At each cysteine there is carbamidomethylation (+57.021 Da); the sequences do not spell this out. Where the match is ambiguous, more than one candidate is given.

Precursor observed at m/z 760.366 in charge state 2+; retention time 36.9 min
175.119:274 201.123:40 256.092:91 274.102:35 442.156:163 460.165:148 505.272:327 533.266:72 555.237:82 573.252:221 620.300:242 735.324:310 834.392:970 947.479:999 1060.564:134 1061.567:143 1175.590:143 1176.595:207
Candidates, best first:
1. GSEADIIVDDSGVSR | 0.99
Modified residues: none; Calculated mass: 1518.7162 Da; Intensity explained: 98%; Bond coverage: 9 of 14; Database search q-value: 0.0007; Observed mass: 1518.717 Da; Order taken from the database: G1-E3, S11-S14
Fragment ions:
175.12 → y(1)+
505.27 → y(5)+
620.30 → y(6)+
735.32 → y(7)+
834.39 → y(8)+
947.48 → y(9)+
1060.56 → y(10)+
1175.59 → y(11)+
274.10 → b(3)+
460.17 → b(5)+
573.25 → b(6)+
256.09 → b(3)-H2O+
442.16 → b(5)-H2O+
555.24 → b(6)-H2O+
1061.57 → y(10)+ iso1
1176.60 → y(11)+ iso1

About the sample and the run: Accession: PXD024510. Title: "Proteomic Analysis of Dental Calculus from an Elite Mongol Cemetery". Shotgun palaeoproteomics of ancient human dental calculus from Mongol-era elite individuals in permafrost burials was used to detect dietary proteins, especially milk proteins from yak, horse, cattle and sheep/goat. Calculus from 11 adult individuals was analysed, one run per individual, with no experimental groups. The sample: organism: Homo sapiens; material: dental calculus (archaeological); extract: SP3 protein extraction, trypsin digest. The enzyme used for digestion was trypsin.